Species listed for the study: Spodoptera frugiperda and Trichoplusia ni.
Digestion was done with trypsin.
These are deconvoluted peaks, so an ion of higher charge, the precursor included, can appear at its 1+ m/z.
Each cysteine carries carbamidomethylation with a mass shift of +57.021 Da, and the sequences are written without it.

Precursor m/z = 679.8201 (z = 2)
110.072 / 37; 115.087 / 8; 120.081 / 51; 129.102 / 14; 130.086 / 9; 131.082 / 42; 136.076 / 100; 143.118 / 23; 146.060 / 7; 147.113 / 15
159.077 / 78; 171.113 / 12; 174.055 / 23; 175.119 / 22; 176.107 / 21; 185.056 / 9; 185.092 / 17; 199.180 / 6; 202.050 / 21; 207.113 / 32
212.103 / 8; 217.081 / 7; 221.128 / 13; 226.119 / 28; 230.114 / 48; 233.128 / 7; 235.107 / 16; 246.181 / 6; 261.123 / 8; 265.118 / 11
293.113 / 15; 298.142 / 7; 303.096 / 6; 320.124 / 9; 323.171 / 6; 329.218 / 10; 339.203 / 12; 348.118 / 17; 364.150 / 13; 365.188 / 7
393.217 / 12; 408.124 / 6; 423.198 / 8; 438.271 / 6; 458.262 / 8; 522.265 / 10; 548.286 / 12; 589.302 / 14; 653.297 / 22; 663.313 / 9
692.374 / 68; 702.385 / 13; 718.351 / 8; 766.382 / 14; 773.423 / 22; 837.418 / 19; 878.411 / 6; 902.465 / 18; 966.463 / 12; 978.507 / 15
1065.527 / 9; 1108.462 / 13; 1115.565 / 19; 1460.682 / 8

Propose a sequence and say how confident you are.
SAAYEALMEM[Oxidation]VK (99%)

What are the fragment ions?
{"y1 +K": 147.113, "y2 +V": 246.181, "y3 +M[Oxidation]": 393.217, "y4 +E": 522.265, "y5 +M": 653.297, "y6 +L": 766.382, "y7 +A": 837.418, "y8 +E": 966.463, "b2 +SA": 159.077, "b3 +A": 230.114, "y1-H2O": 129.102, "y1-NH3": 130.086, "y3-CH4SO": 329.218, "y4-CH4SO": 458.262, "y5-CH4SO": 589.302, "y6-CH4SO": 702.385, "y7-CH4SO": 773.423, "y8-CH4SO": 902.465, "y9-CH4SO": 1065.527, "b3-H2O": 212.103, "a2": 131.082, "int(AYE)": 364.150, "int(MEM[Oxidation])": 408.124, "imm Y": 136.076}

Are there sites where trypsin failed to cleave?
Count: 0.

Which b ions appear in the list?
b2 and b3.

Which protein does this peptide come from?
SFRICE_008262 (SFRICE_008262, A0A2H1VCV7, Spodoptera frugiperda), residues 580 to 591; it is shared, with other genes numbering 2.

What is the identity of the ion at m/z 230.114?
m/z 230.114: b3, the first 3 residues (SAA), charge 1+.